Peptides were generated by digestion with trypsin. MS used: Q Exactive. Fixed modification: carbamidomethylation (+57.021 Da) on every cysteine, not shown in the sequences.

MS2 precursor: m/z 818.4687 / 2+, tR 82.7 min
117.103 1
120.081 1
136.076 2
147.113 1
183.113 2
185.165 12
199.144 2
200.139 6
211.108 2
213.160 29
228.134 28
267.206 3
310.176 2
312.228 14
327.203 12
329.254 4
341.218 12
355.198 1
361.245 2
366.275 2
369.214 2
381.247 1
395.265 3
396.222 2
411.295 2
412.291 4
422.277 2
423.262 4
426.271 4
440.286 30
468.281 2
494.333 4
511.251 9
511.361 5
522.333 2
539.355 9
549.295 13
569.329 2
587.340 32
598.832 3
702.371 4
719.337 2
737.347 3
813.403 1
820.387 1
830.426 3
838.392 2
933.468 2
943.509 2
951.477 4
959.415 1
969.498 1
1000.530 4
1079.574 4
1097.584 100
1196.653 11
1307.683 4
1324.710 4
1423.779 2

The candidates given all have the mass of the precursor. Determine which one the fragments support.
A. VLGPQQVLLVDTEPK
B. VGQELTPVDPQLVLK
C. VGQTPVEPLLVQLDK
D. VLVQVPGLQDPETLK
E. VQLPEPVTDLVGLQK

Option D.

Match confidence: 99%
Peak identities: y1 at 147.113 | a2 at 185.165 | int VQ-CO at 200.139 | b2 at 213.160 | int VQ at 228.134 | b3 at 312.228 | int VQV at 327.203 | int LVQ at 341.218 | y3 at 361.245 | int PGLQ at 396.222 | a4 at 412.291 | b4-H2O at 422.277 | b4-NH3 at 423.262 | b4 at 440.286 | int PGLQD at 511.251 | a5 at 511.361 | b5-NH3 at 522.333 | b5 at 539.355 | y10++ at 549.295 | y5-H2O at 569.329 | y5 at 587.340 | y11++ at 598.832 | y6 at 702.371 | y7-NH3 at 813.403 | y7 at 830.426 | y8 at 943.509 | y9 at 1000.530 | y10-H2O at 1079.574 | y10 at 1097.584 | y11 at 1196.653 | y12-NH3 at 1307.683 | y12 at 1324.710 | y13 at 1423.779